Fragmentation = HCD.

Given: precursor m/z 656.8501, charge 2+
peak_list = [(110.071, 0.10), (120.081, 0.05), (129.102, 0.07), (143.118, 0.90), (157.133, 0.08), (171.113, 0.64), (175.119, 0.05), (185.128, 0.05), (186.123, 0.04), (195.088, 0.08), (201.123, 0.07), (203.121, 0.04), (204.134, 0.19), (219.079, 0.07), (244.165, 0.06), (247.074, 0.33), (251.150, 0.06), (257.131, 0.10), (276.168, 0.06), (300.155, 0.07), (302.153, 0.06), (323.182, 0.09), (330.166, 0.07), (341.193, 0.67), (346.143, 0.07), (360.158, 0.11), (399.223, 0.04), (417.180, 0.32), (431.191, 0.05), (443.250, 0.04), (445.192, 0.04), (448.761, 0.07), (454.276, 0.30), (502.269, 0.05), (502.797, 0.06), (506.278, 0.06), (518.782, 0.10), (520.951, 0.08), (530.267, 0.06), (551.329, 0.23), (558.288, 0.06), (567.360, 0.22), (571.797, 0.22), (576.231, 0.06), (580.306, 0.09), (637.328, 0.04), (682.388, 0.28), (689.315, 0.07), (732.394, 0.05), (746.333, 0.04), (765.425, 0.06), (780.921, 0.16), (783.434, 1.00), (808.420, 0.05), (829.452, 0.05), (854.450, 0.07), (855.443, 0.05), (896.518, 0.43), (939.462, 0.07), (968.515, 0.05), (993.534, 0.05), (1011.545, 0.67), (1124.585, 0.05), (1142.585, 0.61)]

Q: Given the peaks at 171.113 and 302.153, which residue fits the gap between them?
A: The spacing comes out at 131.040. That corresponds to methionine (M), residue mass 131.040.

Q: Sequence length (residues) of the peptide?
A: Peptide length = 12 residues.

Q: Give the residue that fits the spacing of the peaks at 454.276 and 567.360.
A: Difference 113.084, in line with leucine or isoleucine (L/I) (residue mass 113.084).

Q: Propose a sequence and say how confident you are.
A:
1) AVMDITDIIHGK: secure

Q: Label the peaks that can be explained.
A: 204.13 (y2), 341.19 (y3), 454.28 (y4), 567.36 (y5), 682.39 (y6), 783.43 (y7), 896.52 (y8), 448.76 (y8 2+), 1011.55 (y9), 506.28 (y9 2+), 1142.59 (y10), 571.80 (y10 2+), 171.11 (b2), 302.15 (b3), 417.18 (b4), 530.27 (b5), 746.33 (b7), 129.10 (y1-H2O), 186.12 (y2-H2O), 323.18 (y3-H2O), 765.43 (y7-H2O), 993.53 (y9-H2O), 1124.59 (y10-H2O), 143.12 (a2), 502.27 (a5), 195.09 (internal HG), 219.08 (internal MD-CO), 247.07 (internal MD), 251.15 (internal IH), 330.17 (internal DIT), 346.14 (internal VMD), 360.16 (internal MDI), 443.25 (internal ITDI), 445.19 (internal DITD), 110.07 (immonium H)

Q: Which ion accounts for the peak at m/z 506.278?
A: m/z 506.278 represents y9 2+, namely the last 9 residues (DITDIIHGK), charge 2+.

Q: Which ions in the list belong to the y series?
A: y2, y3, y4, y5, y6, y7, y8, y9 and y10.

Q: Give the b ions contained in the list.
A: b2, b3, b4, b5 and b7.

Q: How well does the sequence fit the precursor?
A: From the calculated m/z, 656.8501, an error of 0.0 ppm follows.